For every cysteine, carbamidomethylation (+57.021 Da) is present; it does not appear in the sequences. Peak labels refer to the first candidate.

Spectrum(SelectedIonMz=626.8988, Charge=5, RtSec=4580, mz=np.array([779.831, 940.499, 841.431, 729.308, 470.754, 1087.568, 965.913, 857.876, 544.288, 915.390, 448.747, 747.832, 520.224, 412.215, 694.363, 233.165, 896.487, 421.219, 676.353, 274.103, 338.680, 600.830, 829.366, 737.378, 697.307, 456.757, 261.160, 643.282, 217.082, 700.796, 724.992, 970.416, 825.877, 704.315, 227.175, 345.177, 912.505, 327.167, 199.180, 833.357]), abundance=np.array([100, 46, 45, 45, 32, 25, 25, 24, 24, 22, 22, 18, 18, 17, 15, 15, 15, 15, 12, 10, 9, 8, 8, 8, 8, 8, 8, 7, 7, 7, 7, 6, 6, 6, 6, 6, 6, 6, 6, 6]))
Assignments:
y6: 704.315
y7 +E: 833.357
y8 +H: 970.416
y11++ +DSL: 643.282
y12++ +N(deam): 700.796
y13++ +G: 729.308
y14++ +T: 779.831
y14+++: 520.224
y15++ +V: 829.366
y16++ +G: 857.876
y17++ +D: 915.390
y18++ +T: 965.913
b6: 694.363
b7 +F: 841.431
b7++: 421.219
b8 +V: 940.499
b8++: 470.754
b9 +F: 1087.568
b9++: 544.288
b10++ +L: 600.830
b13++ +TDG: 737.378
y13-CH4SO++: 697.307
y14-CH4SO++: 747.832
y16-CH4SO++: 825.877
b6-H2O: 676.353
b6-H2O++: 338.680
b7-H2O++: 412.215
a8: 912.505
internal TD: 217.082
internal FL-CO: 233.165
internal FL: 261.160
internal TDG: 274.103
ID: RHAELSFVFLTDGVTGN(deam)DSLHESAHSM(ox)R
Certainty: very likely
Chemical formula: C133H204N40O46S
Precursor mass error: +0.1 ppm
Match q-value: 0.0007
Organism: Homo sapiens
Neutral mass: 3129.458 Da
Stretches of unproven order: R1-S6, D18-L20, S23-R28

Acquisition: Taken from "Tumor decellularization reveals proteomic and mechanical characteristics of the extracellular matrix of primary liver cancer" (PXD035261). organism=Homo sapiens. The protein sample was treated with trypsin for digestion. MS instrument: Orbitrap Fusion Lumos | fragmentation: HCD.